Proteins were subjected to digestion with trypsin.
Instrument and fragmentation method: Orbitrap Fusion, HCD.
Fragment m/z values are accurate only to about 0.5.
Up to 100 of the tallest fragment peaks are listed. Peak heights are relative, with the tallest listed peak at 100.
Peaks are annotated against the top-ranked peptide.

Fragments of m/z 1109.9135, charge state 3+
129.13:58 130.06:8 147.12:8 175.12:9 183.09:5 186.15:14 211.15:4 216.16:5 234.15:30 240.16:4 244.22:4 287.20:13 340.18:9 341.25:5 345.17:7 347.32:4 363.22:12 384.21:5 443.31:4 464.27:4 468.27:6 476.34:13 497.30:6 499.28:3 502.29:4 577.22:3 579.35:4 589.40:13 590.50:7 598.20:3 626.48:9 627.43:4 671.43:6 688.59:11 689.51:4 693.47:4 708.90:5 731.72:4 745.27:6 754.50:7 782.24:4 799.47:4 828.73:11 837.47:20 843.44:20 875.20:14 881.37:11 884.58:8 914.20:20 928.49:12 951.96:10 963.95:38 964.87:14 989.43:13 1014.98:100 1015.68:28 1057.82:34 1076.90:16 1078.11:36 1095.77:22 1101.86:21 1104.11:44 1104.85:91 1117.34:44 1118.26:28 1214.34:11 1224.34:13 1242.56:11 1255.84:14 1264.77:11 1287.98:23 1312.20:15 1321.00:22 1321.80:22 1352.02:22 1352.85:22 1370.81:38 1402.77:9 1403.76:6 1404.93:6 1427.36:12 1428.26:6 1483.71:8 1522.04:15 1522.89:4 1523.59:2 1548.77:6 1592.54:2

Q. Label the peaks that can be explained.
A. 1014.98 is y26^3+, 129.13 is y1-18, 1104.11 is precursor-18^3+, 963.95 is b17^2+, 234.15 is y2, 1287.98 is y22^2+, 1352.02 is y23^2+, 1321.00 is b23^2+, 843.44 is b22^3+, 476.34 is y4, 989.43 is b26^3+, 287.20 is b3, 589.40 is y5, 363.22 is y3, 928.49 is y16-18^2+, 688.59 is y6, 626.48 is b6, 1402.77 is y12, 884.58 is y8-18, 1483.71 is b26^2+, 147.12 is y1, 754.50 is b7, 497.30 is b5, 1403.76 is y12 13C, 216.16 is y2-18, 384.21 is b4, 627.43 is b6 13C, 689.51 is y6 13C, 499.28 is b9^2+

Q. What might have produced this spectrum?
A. TGKPLEKENQESLRSLDENQETIVLLESK [0.99]